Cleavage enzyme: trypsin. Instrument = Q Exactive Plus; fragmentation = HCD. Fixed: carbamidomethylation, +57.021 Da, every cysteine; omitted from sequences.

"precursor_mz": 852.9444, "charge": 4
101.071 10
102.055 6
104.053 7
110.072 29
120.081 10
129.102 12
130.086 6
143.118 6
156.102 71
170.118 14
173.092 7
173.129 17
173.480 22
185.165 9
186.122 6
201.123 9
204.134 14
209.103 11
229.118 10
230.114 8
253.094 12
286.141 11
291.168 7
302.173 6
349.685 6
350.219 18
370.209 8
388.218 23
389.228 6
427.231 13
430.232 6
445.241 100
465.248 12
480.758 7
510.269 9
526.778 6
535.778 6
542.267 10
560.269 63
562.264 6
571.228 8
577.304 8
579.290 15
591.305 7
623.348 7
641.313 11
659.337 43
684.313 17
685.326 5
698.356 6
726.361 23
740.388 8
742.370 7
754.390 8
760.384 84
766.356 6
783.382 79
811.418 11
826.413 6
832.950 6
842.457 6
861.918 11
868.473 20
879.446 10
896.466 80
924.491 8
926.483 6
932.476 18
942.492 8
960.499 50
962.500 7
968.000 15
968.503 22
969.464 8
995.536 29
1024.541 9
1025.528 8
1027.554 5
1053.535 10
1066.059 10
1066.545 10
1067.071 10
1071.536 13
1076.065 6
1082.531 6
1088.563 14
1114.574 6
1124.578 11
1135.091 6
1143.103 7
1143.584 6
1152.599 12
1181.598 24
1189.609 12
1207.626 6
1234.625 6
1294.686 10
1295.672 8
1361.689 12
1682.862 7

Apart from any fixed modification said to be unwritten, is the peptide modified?
Yes. To be listed: lactylation on K24.

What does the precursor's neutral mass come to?
3407.748 Da, which is the difference m/z − 1.00728 multiplied by 4.

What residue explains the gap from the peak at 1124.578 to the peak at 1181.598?
The spacing comes out at 57.020. That corresponds to glycine (G), residue mass 57.021.

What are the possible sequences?
1. VIHDNFGIVEGLMTTVHAITATQK(lac)TVDGPSGK (fairly high)

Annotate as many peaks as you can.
[(204.134, "y2 +GK"), (291.168, "y3 +S"), (388.218, "y4 +P"), (445.241, "y5 +G"), (560.269, "y6 +D"), (659.337, "y7 +V"), (760.384, "y8 +T"), (960.499, "y9 +K(lac)"), (480.758, "y9++"), (1088.563, "y10 +Q"), (1189.609, "y11 +T"), (1361.689, "y13 +TA"), (1682.862, "y16 +HAI"), (1114.574, "y21++"), (1143.103, "y22++ +G"), (1207.626, "y23++ +E"), (350.219, "b3 +VIH"), (465.248, "b4 +D"), (579.290, "b5 +N"), (726.361, "b6 +F"), (783.382, "b7 +G"), (896.466, "b8 +I"), (995.536, "b9 +V"), (1124.578, "b10 +E"), (1181.598, "b11 +G"), (591.305, "b11++"), (1294.686, "b12 +L"), (932.476, "b17++"), (968.000, "b18++ +A"), (1024.541, "b19++ +I"), (129.102, "y1-H2O"), (130.086, "y1-NH3"), (370.209, "y4-H2O"), (427.231, "y5-H2O"), (542.267, "y6-H2O"), (742.370, "y8-H2O"), (942.492, "y9-H2O"), (1071.536, "y10-NH3"), (535.778, "y10-H2O++"), (562.264, "b5-NH3"), (766.356, "b7-NH3"), (879.446, "b8-NH3"), (1066.059, "b20-H2O++"), (1066.545, "b20-NH3++"), (1152.599, "b22-NH3++"), (185.165, "a2"), (868.473, "a8"), (173.092, "internal TA"), (173.129, "internal TV-CO"), (201.123, "internal TV"), (209.103, "internal HA"), (229.118, "internal VE"), (230.114, "internal TQ"), (253.094, "internal HD"), (286.141, "internal VEG"), (302.173, "internal K(lac)T"), (430.232, "internal TQK(lac)"), (101.071, "Imm-Q"), (102.055, "Imm-E"), (104.053, "Imm-M"), (110.072, "Imm-H"), (120.081, "Imm-F"), (968.503, "b18++ M+1")]

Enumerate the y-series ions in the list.
y2, y3, y4, y5, y6, y7, y8, y9, y10, y11, y13, y16, y21, y22 and y23.

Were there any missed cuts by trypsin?
Zero missed sites.

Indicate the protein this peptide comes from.
Glyceraldehyde-3-phosphate dehydrogenase (Gapdh, P16858), residues 161 to 192; it is shared, with other genes numbering 2.

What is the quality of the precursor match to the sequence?
Referenced to the computed m/z of 852.9422, the error is +2.6 ppm.